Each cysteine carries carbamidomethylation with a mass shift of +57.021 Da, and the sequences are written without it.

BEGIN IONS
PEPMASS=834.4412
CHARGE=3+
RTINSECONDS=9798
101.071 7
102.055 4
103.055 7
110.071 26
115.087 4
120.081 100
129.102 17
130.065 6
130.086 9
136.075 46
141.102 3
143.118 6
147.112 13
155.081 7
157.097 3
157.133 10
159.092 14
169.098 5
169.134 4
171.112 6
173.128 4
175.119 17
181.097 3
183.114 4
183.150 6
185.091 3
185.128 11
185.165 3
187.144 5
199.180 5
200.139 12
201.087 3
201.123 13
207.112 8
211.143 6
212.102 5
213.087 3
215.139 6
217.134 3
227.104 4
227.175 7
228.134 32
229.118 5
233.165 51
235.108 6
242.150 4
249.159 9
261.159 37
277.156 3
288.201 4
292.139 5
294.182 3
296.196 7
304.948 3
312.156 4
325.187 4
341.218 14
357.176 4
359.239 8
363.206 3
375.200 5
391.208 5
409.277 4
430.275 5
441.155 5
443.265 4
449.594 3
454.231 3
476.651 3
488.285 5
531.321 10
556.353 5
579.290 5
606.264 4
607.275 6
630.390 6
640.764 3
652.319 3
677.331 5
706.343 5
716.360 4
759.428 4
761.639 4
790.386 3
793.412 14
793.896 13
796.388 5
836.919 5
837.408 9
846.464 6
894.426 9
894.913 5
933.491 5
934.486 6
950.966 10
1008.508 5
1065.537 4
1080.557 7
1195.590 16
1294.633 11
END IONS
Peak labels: 175.119 [y1], 288.201 [y2], 359.239 [y3], 430.275 [y4], 531.321 [y5], 630.390 [y6], 759.428 [y7], 846.464 [y8], 933.491 [y9], 1080.557 [y10], 1195.590 [y11], 716.360 [y13 2+], 836.919 [y16 2+], 894.426 [y17 2+], 950.966 [y18 2+], 261.159 [b2], 488.285 [b4], 233.165 [a2], 292.139 [internal PGH], 341.218 [internal LIN], 391.208 [internal PGHV], 102.055 [immonium E], 110.071 [immonium H], 120.081 [immonium F], 934.486 [y9 isotope]
What it could be:
* FLINLIDSPGHVDFSSEVTAALR, confident, 99%
Mods: none
Monoisotopic mass: 2500.2962 Da
Precursor mass error: +2.2 ppm
Intensity explained: 42%
Cleavages seen: 17 of 22
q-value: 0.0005
Source protein: Elongation factor 2 (DASC09_040460, A0AAV5QQ82)
Residues: 98-120
Measured neutral mass: 2500.302 Da

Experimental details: Protease for the digest: trypsin. Setup: Q Exactive, HCD.